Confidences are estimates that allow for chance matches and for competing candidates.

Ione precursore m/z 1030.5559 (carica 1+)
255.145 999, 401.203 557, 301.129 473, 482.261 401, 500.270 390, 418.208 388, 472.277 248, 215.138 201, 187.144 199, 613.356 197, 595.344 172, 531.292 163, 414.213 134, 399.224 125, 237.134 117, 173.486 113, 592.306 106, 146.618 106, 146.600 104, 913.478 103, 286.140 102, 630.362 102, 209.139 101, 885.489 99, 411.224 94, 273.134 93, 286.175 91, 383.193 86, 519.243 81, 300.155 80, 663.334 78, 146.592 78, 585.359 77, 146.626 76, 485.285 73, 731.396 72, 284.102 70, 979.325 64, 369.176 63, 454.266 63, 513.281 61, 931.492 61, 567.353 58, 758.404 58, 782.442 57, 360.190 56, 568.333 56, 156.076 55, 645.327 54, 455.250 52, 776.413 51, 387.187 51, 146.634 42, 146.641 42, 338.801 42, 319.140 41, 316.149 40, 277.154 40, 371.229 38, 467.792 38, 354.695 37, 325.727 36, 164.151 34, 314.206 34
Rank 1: TLADVLYHV
Estimated probability: 99%
Also possible: -
PTMs: none | Chemical formula: C48H75N11O14 | Mass error: -0.8 ppm | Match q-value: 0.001 | Protein: Set1/Ash2 histone methyltransferase complex subunit ASH2 (ASH2L, Q9UBL3) | Position in protein: 606-614 | Order not fixed by the main ion series: T1-L2
Fragment matches: 255.145 -> y2 +HV | 418.208 -> y3 +Y | 531.292 -> y4 +L | 630.362 -> y5 +V | 215.138 -> b2 +TL | 286.175 -> b3 +A | 401.203 -> b4 +D | 500.270 -> b5 +V | 613.356 -> b6 +L | 776.413 -> b7 +Y | 913.478 -> b8 +H | 237.134 -> y2-H2O | 513.281 -> y4-H2O | 383.193 -> b4-H2O | 482.261 -> b5-H2O | 595.344 -> b6-H2O | 758.404 -> b7-H2O | 187.144 -> a2 | 472.277 -> a5 | 585.359 -> a6 | 885.489 -> a8 | 273.134 -> int(YH-CO) | 277.154 -> int(LY) | 286.140 -> int(ADV) | 300.155 -> int(LAD) | 301.129 -> int(YH) | 399.224 -> int(LADV) | 414.213 -> int(LYH)

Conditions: Organism of origin: Homo sapiens. Data were acquired on peptides that had not been treated with a protease. Measured on Orbitrap Fusion.